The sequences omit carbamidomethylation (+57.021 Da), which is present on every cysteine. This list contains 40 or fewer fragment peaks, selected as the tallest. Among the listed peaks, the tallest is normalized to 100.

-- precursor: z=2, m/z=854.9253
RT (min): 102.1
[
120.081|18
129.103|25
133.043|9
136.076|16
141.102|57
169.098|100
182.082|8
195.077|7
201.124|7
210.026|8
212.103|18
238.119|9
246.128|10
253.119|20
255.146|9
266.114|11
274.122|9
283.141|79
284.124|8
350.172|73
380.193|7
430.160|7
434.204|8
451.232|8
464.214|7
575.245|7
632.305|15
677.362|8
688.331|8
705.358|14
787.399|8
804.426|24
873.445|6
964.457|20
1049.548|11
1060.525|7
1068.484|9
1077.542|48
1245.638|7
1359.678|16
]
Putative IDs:
#1 KYEGNLVCLPANPAY: 0.99
Modified residues: only the fixed ones
Formula: C77H117N19O23S
Error: +4.1 ppm
Share of listed intensity explained: 56%
Cleavages seen: 8 of 14
Order not shown by the fragments: K1-L6, P10-A11
Assignments: [(133.043, "imm(C(cam))"), (136.076, "imm(Y)"), (182.082, "y1"), (253.119, "y2"), (283.141, "internal PAN"), (350.172, "y3"), (380.193, "internal PANP"), (451.232, "internal PANPA"), (464.214, "y4"), (575.245, "b5-NH3"), (632.305, "y6"), (677.362, "a6"), (688.331, "b6-NH3"), (705.358, "b6"), (787.399, "b7-NH3"), (804.426, "b7"), (964.457, "b8"), (1049.548, "a9"), (1060.525, "b9-NH3"), (1077.542, "b9"), (1245.638, "b11"), (1359.678, "b12")]

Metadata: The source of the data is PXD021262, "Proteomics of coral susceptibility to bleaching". Recorded for this sample: organism: Montipora capitata; material: coral tissue and skeletal matrix. Cleaved with trypsin. Setup: Q Exactive, HCD.